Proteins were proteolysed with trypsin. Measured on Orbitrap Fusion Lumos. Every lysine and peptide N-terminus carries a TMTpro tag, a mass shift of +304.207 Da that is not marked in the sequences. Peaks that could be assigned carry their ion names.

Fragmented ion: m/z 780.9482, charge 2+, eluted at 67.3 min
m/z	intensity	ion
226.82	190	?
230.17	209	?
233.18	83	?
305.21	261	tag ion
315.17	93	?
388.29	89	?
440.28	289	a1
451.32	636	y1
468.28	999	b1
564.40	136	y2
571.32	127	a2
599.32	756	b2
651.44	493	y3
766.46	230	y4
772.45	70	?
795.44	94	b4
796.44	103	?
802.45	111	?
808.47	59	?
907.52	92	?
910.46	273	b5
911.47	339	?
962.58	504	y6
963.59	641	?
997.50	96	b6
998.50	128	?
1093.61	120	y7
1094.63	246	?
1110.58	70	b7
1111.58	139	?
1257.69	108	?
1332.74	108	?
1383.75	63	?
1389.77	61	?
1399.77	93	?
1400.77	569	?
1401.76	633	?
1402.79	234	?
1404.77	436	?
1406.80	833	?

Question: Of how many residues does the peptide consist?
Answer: A total of 8 residues.

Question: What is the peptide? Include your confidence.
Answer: YMPVDSIK
Match probability: 99%

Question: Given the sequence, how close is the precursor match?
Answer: The expected m/z is 780.9512, making the error -3.8 ppm.